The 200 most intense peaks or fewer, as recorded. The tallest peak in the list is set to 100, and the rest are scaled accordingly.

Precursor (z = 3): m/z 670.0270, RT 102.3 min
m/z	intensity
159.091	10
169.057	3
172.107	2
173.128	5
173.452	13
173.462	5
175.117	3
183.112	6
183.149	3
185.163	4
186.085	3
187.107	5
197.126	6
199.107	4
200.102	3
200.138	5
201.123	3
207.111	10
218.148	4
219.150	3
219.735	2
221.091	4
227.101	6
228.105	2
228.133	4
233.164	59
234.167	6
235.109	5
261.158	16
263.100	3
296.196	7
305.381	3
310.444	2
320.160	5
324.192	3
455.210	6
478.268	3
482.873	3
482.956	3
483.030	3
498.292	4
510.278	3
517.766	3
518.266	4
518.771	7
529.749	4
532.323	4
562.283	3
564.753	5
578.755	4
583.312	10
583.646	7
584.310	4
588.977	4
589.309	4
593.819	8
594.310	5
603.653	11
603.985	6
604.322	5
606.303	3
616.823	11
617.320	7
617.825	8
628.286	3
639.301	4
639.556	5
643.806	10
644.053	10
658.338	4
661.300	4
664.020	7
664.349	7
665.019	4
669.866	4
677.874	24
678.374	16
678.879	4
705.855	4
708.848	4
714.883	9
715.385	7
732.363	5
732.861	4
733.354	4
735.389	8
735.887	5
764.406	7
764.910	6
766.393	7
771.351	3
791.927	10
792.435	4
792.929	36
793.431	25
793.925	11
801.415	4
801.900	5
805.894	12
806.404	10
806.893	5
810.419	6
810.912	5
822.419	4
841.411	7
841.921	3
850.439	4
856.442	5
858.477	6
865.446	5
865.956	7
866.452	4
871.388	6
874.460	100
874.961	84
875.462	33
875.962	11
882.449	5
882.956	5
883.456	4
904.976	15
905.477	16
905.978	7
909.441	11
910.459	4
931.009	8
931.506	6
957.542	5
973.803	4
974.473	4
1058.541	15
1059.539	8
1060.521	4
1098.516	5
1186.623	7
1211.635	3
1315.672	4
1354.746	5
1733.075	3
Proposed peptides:
* FIYGVLEKPFRNYYAK - almost certain, 99%
Elemental formula: C99H142N22O23
Monoisotopic mass: 2007.0618 Da
Mass error: -1.3 ppm
Matched intensity: 47%
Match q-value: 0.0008
Measured neutral mass: 2007.059 Da
Residues whose order the peaks leave open: P9-Y14, A15-K16
Ions assigned: y2 (218.148), y8 (1058.541), y9 (1186.623), y9^2+ (593.819), y10 (1315.672), y10^2+ (658.338), y11^2+ (714.883), y12^2+ (764.406), y13^2+ (792.929), y14^2+ (874.460), y14^3+ (583.312), y15^2+ (931.009), b2 (261.158), b7 (822.419), y2-H2O (200.138), y2-NH3 (201.123), y14-H2O^2+ (865.446), y14-NH3^2+ (865.956), a2 (233.164), parent-H2O^3+ (664.020), internal-YGV (320.160), a2 13C (234.167), y14^3+ 13C (583.646), parent-H2O^3+ 13C (664.349), y11^2+ 13C (715.385), y12^2+ 13C (764.910), y13^2+ 13C (793.431), y14-NH3^2+ 13C (866.452), y14^2+ 13C (874.961), y14^2+ 13C2 (875.462), y14^2+ 13C3 (875.962), y15^2+ 13C (931.506), y8 13C (1059.539)

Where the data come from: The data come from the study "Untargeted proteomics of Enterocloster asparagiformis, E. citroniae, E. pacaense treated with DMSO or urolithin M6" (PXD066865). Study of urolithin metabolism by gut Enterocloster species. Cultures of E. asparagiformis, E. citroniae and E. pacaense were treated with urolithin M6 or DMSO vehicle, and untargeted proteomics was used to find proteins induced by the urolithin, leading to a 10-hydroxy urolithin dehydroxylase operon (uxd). The protease here was trypsin. Analysis was carried out on Orbitrap Fusion.